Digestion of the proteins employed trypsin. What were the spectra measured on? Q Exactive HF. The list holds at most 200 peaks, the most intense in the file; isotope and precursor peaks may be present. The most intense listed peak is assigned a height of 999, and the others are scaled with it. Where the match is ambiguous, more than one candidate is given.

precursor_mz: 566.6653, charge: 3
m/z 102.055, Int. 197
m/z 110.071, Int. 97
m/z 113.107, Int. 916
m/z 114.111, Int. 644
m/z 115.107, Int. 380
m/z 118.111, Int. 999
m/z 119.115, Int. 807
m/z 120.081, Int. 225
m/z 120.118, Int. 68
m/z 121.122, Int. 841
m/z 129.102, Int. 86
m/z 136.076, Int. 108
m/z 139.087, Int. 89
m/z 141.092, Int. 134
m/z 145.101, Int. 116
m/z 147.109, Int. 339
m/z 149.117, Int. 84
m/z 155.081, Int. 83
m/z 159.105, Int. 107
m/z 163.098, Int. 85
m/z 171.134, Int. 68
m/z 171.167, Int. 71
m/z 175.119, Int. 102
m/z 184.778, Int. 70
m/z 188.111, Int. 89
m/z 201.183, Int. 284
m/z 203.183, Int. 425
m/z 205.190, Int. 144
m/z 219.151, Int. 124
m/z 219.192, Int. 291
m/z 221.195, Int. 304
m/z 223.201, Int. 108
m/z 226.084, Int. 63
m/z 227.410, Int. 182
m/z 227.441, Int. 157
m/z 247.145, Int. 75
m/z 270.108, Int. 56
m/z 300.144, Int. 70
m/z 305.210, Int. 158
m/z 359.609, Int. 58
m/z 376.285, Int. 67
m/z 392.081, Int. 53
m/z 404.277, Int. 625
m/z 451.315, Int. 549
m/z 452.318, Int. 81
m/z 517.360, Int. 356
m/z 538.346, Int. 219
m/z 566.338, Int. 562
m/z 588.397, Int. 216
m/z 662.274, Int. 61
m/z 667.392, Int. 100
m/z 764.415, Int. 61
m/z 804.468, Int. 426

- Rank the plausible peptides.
  [iTRAQ8plex]-VIATDINESK[iTRAQ8plex]
Confidence: 0.99

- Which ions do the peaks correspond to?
  y(1) +K[iTRAQ8plex] = 451.315 | y(2) +S = 538.346 | y(3) +E = 667.392 | b(1) +[iTRAQ8plex]-V = 404.277 | b(2) +I = 517.360 | b(3) +A = 588.397 | b(5) +TD = 804.468 | a(1) = 376.285 | imm. E = 102.055 | intact tag = 305.210 | reporter ion = 113.107 | reporter ion = 114.111 | reporter ion = 115.107 | reporter ion = 118.111 | reporter ion = 119.115 | reporter ion = 120.118 | reporter ion = 121.122 | y(1) isotope = 452.318

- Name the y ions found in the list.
  y1, y2 and y3.

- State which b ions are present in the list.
  b1, b2, b3 and b5.